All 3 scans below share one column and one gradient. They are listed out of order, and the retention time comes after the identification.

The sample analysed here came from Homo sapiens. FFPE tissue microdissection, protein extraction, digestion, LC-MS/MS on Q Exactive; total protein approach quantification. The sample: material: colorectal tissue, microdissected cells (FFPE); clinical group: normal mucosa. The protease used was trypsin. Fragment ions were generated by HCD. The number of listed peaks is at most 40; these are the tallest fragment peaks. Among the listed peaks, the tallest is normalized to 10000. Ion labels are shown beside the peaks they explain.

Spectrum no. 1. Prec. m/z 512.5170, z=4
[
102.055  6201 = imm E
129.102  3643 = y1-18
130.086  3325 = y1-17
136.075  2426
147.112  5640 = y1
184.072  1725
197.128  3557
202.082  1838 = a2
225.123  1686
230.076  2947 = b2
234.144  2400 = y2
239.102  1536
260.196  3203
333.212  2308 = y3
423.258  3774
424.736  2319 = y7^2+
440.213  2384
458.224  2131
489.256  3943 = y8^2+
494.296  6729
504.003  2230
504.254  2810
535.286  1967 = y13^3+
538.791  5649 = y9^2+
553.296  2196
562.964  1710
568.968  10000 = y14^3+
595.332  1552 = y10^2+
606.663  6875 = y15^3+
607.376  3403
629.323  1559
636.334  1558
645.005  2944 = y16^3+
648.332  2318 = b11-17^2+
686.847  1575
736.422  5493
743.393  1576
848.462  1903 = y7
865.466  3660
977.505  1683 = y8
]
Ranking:
#1 NDLTREEIVELMRDVSK: high
RT: 180.3 min

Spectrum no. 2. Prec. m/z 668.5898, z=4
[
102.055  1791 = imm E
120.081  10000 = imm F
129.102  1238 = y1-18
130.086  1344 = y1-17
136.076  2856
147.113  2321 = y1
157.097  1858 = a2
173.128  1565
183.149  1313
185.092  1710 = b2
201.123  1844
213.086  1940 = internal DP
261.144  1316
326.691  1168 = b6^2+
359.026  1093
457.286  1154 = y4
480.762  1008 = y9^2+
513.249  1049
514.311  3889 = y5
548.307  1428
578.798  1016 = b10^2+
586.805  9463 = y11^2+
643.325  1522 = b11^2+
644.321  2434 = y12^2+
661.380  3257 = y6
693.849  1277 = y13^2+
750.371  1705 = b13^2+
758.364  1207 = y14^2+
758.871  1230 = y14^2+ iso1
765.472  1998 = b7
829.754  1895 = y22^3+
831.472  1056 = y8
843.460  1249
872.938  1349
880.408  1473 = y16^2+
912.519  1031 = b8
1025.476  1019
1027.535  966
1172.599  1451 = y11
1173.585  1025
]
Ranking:
#1 PSPRLTIFDEEVDPDEGLFGPGRK: high
RT: 182.2 min

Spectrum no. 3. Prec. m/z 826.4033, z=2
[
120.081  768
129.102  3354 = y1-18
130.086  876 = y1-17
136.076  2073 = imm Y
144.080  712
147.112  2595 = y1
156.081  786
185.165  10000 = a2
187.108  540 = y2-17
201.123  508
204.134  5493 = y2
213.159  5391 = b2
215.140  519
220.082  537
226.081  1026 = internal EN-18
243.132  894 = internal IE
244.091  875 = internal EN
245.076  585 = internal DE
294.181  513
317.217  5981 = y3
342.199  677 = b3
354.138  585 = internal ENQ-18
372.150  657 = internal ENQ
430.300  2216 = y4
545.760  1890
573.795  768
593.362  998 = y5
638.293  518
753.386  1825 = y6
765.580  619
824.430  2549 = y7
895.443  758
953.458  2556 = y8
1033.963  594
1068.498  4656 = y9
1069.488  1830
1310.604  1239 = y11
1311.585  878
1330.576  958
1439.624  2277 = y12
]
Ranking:
#1 VIENQDEAC(cam)YILGK: high
RT: 119.2 min